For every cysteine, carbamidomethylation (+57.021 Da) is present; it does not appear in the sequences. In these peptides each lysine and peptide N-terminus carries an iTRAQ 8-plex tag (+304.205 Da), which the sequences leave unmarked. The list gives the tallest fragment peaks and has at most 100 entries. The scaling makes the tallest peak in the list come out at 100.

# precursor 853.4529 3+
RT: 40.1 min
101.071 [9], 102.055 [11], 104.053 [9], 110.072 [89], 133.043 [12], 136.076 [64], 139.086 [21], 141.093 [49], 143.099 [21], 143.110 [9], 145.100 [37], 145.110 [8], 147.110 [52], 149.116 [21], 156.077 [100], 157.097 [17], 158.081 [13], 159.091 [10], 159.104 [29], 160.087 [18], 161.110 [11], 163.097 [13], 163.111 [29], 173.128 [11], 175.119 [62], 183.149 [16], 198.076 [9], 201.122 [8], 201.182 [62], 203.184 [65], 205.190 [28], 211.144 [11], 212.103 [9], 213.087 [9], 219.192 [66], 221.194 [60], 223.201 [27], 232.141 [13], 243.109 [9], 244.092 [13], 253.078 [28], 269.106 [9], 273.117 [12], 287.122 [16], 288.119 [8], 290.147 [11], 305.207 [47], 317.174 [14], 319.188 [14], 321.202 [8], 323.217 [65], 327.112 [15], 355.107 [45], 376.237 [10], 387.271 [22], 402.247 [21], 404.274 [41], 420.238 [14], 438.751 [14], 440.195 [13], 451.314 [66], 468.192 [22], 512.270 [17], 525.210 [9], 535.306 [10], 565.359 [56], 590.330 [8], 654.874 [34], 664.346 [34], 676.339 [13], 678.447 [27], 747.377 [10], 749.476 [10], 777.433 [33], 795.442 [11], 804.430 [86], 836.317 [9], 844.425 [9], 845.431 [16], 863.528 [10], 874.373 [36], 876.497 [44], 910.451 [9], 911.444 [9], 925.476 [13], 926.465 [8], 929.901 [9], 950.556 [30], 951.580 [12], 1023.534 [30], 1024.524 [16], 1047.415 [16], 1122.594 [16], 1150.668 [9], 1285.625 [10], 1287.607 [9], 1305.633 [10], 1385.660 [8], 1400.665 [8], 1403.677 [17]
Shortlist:
1. TEEIVM(+15.99)VGGGDTVSNAINK, 99%
Chemical formula: C94[13C]14H184N28[15N]2O38S | Theoretical neutral mass: 2557.3519 Da | Matched intensity: 17% | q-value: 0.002 | Protein match: Flotillin-2 (C7M84_004155, A0A159YJS1) | Residues: 378-396 | Protein's organism: Penaeus vannamei | Neutral mass: 2557.337 Da | Residues the ladder does not order: T1-E2, G8-D11, T12-V13
Peaks accounted for: {"imm. E": 102.055, "imm. M": 104.053, "y1": 451.314, "b2": 535.306, "y2": 565.359, "b3": 664.346, "y3": 678.447, "y4": 749.476, "b4": 777.433, "y5": 863.528, "b5": 876.497, "y6": 950.556, "b6": 1023.534, "b7": 1122.594, "y8": 1150.668}

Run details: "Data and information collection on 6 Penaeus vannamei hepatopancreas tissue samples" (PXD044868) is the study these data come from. The origin of the sample is Penaeus vannamei. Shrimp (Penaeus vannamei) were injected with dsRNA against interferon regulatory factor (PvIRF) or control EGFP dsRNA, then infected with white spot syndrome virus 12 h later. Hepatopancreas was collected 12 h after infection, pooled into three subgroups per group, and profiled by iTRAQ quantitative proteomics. Conditions of this sample: material: hepatopancreas; treatment: white spot syndrome virus infection; time: 12 h post infection. The peptides come from proteins digested with trypsin. Measured on Q Exactive HF.